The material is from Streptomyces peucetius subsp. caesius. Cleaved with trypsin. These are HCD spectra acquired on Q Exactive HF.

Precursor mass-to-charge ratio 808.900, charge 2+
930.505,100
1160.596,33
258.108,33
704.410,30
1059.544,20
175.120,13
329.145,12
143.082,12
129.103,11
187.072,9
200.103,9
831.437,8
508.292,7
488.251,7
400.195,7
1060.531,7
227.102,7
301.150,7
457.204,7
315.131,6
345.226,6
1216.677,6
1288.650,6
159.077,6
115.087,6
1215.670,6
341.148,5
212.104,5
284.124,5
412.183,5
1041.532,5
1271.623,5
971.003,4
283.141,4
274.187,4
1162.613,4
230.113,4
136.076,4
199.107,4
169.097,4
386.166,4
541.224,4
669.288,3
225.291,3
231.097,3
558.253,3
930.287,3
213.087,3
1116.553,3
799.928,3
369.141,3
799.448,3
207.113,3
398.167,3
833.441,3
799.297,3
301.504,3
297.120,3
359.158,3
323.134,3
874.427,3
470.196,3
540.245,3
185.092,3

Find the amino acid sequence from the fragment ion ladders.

The neutral mass of the precursor (m/z 808.900, 2+) is 1615.785 Da.

y ladder (C-terminus first), start = water + proton (19.018):
y2 274.187: +255.169 = a gap that may be R + V (this step gives no order)
y3 345.226: +71.039 = A
y4 508.292: +163.066 = Y
y6 704.410: +196.118 = a gap that may be P + V (this step gives no order)
y7 833.441: +129.031 = E
y8 930.505: +97.064 = P
y9 1059.544: +129.039 = E
y10 1160.596: +101.052 = T
y11 1288.650: +128.054 = Q
From the last y ion up to MH+: 328.14 = a gap, not read here

We read the b series from the N-terminus, starting from a proton (1.007):
b2 143.082: +142.075 = perhaps A + A
b3 258.108: +115.026 = D
b4 329.145: +71.037 = A
b5 457.204: +128.059 = Q
b6 558.253: +101.049 = T

These singly charged ions give only part of the sequence: (142.075 Da)DAQTEPE(196.118 Da)YA(255.169 Da).

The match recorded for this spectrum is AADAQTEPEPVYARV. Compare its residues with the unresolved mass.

142.075 = AA (calculated 142.074)
196.118 = PV (calculated 196.121)
255.169 = RV (calculated 255.170)
The whole peptide comes to 1615.784 Da, against 1615.785 measured.

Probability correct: 99%
Fragment assignments:
- 274.187: y2+ +RV
- 345.226: y3+ +A
- 508.292: y4+ +Y
- 704.410: y6+ +PV
- 833.441: y7+ +E
- 930.505: y8+ +P
- 1059.544: y9+ +E
- 1160.596: y10+ +T
- 1288.650: y11+ +Q
- 143.082: b2+ +AA
- 258.108: b3+ +D
- 329.145: b4+ +A
- 457.204: b5+ +Q
- 558.253: b6+ +T
- 1041.532: y9-H2O+
- 1271.623: y11-NH3+
- 540.245: b6-H2O+
- 541.224: b6-NH3+
- 669.288: b7-H2O+
- 115.087: a2+
- 230.113: a3+
- 301.150: a4+
- 159.077: internal-AD-CO
- 187.072: internal-AD
- 199.107: internal-EP-CO
- 200.103: internal-AQ
- 213.087: internal-TE-H2O
- 227.102: internal-EP
- 231.097: internal-TE
- 315.131: internal-DAQ
- 341.148: internal-QTE-H2O
- 359.158: internal-QTE
- 386.166: internal-ADAQ
- 136.076: immonium Y